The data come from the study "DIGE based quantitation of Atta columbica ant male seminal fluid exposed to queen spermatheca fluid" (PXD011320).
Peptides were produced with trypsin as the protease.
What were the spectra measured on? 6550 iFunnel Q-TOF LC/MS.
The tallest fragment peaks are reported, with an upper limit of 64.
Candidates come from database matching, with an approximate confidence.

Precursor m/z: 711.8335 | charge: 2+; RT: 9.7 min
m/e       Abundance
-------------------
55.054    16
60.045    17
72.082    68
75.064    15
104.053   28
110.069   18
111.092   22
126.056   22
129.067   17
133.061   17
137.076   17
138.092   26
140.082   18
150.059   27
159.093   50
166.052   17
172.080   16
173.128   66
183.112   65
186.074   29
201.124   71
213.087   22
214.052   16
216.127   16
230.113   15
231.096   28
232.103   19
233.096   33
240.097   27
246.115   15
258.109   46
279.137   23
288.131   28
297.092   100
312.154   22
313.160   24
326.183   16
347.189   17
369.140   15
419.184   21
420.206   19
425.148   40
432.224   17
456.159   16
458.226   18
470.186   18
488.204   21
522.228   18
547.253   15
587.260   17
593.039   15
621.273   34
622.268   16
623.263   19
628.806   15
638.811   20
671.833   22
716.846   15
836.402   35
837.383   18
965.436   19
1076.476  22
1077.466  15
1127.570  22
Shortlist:
- VTEQESKPVQM(+15.99)M [0.80]
- VTEQESKPVQMM(+15.99) [0.20]
Localization is not certain.
Ions assigned, taking the likeliest candidate: y2 (297.092) | b2 (201.124) | V immonium (72.082) | a2 (173.128) | b2-H2O (183.112) | int EQ (258.109) | y3 (425.148) | y7 (836.402) | y5 (621.273) | y2-CH4SO (233.096) | M immonium (104.053) | int TE (231.096) | y1 (150.059) | int EQ-H2O (240.097) | y9-NH3 (1076.476) | b3-H2O (312.154) | int TE-H2O (213.087) | y8 (965.436) | b4 (458.226) | b5 (587.260) | S immonium (60.045) | int EQ-CO (230.113) | y9^2 (547.253) | b11-NH3^2 (628.806)